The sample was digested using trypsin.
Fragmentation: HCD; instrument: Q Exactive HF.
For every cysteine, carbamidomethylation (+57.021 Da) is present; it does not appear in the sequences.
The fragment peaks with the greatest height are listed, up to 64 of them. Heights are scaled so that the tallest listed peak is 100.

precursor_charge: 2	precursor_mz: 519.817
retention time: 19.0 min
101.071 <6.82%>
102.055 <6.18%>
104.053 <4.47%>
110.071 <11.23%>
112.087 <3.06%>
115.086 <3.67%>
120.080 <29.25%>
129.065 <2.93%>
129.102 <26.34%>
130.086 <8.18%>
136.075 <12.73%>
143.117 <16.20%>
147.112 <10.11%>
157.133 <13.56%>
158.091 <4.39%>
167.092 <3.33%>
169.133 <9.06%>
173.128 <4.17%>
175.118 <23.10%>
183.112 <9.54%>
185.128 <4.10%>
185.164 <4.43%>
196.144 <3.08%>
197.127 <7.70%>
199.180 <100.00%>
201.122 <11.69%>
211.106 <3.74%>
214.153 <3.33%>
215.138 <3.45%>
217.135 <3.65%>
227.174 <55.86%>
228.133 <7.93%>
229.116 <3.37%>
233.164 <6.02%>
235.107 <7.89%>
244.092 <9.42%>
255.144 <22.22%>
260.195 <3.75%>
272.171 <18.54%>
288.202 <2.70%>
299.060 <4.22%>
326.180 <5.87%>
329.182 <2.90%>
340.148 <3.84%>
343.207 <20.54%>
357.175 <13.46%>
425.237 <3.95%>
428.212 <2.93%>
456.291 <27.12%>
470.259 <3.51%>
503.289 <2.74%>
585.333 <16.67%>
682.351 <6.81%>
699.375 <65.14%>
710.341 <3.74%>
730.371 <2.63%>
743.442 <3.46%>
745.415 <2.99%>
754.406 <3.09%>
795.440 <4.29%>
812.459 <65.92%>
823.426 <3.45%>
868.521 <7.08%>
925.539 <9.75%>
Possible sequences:
* LLINELAPR, probability 0.99
PTMs: none | Molecular formula: C47H83N13O13 | Theoretical neutral mass: 1037.6233 Da | Explained intensity: 66% | Cleavages seen: 8 of 8 | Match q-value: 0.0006 | Observed mass: 1037.619 Da | Stretches of unproven order: none
Identified fragments:
ion	m/z
y1	175.118
y2	272.171
y3	343.207
y4	456.291
y5	585.333
y6	699.375
y7	812.459
y8	925.539
b2	227.174
y1-NH3	158.091
y2-NH3	255.144
y3-NH3	326.180
y6-NH3	682.351
y7-NH3	795.440
a2	199.180
internal LA-CO	157.133
internal LA	185.128
internal IN	228.133
internal NE	244.092
internal INE	357.175
internal NELA	428.212
internal LINE	470.259
imm E	102.055
imm R-NH3	112.087